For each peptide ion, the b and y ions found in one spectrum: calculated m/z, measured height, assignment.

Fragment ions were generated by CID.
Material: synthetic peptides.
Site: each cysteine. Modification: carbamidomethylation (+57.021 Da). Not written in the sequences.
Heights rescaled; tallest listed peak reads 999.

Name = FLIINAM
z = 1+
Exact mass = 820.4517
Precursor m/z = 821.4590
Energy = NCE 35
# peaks
#1 261.160 = 110 "b2"
#2 335.138 = 30 "y3"
#3 374.244 = 250 "b3"
#4 448.222 = 210 "y4"
#5 487.328 = 240 "b4"
#6 561.307 = 90 "y5"
#7 601.371 = 240 "b5"
#8 672.408 = 999 "b6"
#9 674.391 = 20 "y6"

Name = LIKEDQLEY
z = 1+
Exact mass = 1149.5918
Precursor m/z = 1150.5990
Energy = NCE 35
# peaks
#1 355.270 = 80 "b3"
#2 484.313 = 140 "b4"
#3 552.266 = 40 "y4"
#4 599.340 = 180 "b5"
#5 667.293 = 20 "y5"
#6 727.398 = 230 "b6"
#7 796.336 = 20 "y6"
#8 840.483 = 519 "b7"
#9 924.431 = 519 "y7"
#10 969.525 = 999 "b8"
#11 1037.515 = 30 "y8"

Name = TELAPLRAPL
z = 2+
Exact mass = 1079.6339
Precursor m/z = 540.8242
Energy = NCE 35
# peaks
#1 229.155 = 110 "y2"
#2 231.098 = 270 "b2"
#3 285.192 = 10 "y5++"
#4 300.192 = 50 "y3"
#5 333.719 = 110 "y6++"
#6 344.182 = 230 "b3"
#7 369.237 = 10 "y7++"
#8 415.219 = 519 "b4"
#9 425.779 = 90 "y8++"
#10 426.751 = 30 "b8++"
#11 456.293 = 80 "y4"
#12 475.277 = 30 "b9++"
#13 490.300 = 30 "y9++"
#14 512.271 = 80 "b5"
#15 625.356 = 30 "b6"
#16 666.430 = 999 "y6"
#17 737.467 = 240 "y7"
#18 781.457 = 60 "b7"
#19 850.551 = 180 "y8"
#20 852.494 = 110 "b8"

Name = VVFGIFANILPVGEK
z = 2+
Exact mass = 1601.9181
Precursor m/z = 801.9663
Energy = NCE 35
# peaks
#1 333.177 = 80 "y3"
#2 403.234 = 40 "b4"
#3 432.245 = 20 "y4"
#4 516.318 = 120 "b5"
#5 529.298 = 999 "y5"
#6 642.382 = 460 "y6"
#7 663.386 = 100 "b6"
#8 702.898 = 280 "y13++"
#9 734.424 = 110 "b7"
#10 755.466 = 80 "y7"
#11 848.466 = 50 "b8"
#12 869.509 = 250 "y8"
#13 940.546 = 250 "y9"
#14 961.551 = 370 "b9"
#15 1074.635 = 669 "b10"
#16 1087.615 = 500 "y10"
#17 1171.687 = 20 "b11"
#18 1200.699 = 40 "y11"
#19 1257.720 = 70 "y12"
#20 1270.756 = 80 "b12"
#21 1404.789 = 30 "y13"
#22 1456.820 = 20 "b14"

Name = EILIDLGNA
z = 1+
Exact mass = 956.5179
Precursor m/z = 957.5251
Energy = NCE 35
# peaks
#1 356.218 = 110 "b3"
#2 374.203 = 50 "y4"
#3 469.302 = 60 "b4"
#4 489.230 = 280 "y5"
#5 584.329 = 679 "b5"
#6 602.314 = 250 "y6"
#7 697.413 = 939 "b6"
#8 715.398 = 360 "y7"
#9 754.435 = 539 "b7"
#10 828.483 = 60 "y8"
#11 868.477 = 999 "b8"

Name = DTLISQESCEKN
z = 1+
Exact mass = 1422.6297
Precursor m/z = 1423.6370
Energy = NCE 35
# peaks
#1 443.250 = 40 "b4"
#2 530.282 = 30 "b5"
#3 550.229 = 120 "y4"
#4 637.261 = 440 "y5"
#5 658.341 = 60 "b6"
#6 766.304 = 210 "y6"
#7 787.383 = 320 "b7"
#8 874.415 = 170 "b8"
#9 894.362 = 100 "y7"
#10 981.394 = 849 "y8"
#11 1034.446 = 110 "b9"
#12 1094.478 = 240 "y9"
#13 1163.489 = 310 "b10"
#14 1207.562 = 230 "y10"
#15 1291.583 = 430 "b11"
#16 1308.610 = 999 "y11"

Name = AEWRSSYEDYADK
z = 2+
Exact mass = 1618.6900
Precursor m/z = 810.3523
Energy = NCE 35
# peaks
#1 262.140 = 80 "y2"
#2 333.177 = 100 "y3"
#3 496.240 = 480 "y4"
#4 539.222 = 10 "y9++"
#5 543.267 = 50 "b4"
#6 562.736 = 30 "b9++"
#7 611.267 = 170 "y5"
#8 630.299 = 40 "b5"
#9 644.267 = 20 "b10++"
#10 710.312 = 999 "y11++"
#11 717.331 = 40 "b6"
#12 737.299 = 30 "b12++"
#13 740.310 = 50 "y6"
#14 774.834 = 30 "y12++"
#15 880.395 = 90 "b7"
#16 903.373 = 30 "y7"
#17 990.405 = 30 "y8"
#18 1009.437 = 240 "b8"
#19 1077.437 = 90 "y9"
#20 1124.464 = 849 "b9"
#21 1287.528 = 140 "b10"
#22 1358.565 = 230 "b11"
#23 1473.592 = 290 "b12"

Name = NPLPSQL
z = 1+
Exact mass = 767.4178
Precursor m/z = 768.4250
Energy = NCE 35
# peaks
#1 260.160 = 30 "y2"
#2 325.187 = 90 "b3"
#3 347.193 = 30 "y3"
#4 444.245 = 999 "y4"
#5 509.272 = 30 "b5"
#6 557.329 = 330 "y5"
#7 637.330 = 150 "b6"
#8 654.382 = 170 "y6"

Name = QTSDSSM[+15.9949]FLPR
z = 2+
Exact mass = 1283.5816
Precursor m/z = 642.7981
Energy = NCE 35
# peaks
#1 272.172 = 999 "y2"
#2 385.256 = 291 "y3"
#3 519.205 = 83 "b5"
#4 528.245 = 500 "y9++"
#5 532.324 = 166 "y4"
#6 578.769 = 42 "y10++"
#7 679.360 = 125 "y5"
#8 766.392 = 166 "y6"
#9 853.424 = 250 "y7"
#10 968.451 = 83 "y8"
#11 1013.424 = 208 "b9"
#12 1055.483 = 250 "y9"

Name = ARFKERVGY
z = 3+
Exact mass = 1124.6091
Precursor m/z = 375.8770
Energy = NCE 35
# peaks
#1 182.081 = 246 "y1"
#2 228.146 = 188 "b2"
#3 239.103 = 101 "y2"
#4 252.158 = 43 "b4++"
#5 316.679 = 145 "b5++"
#6 338.171 = 43 "y3"
#7 394.730 = 246 "b6++"
#8 444.264 = 174 "b7++"
#9 449.743 = 58 "y7++"
#10 472.775 = 999 "b8++"
#11 494.272 = 174 "y4"
#12 503.309 = 145 "b4"
#13 527.793 = 29 "y8++"
#14 623.315 = 333 "y5"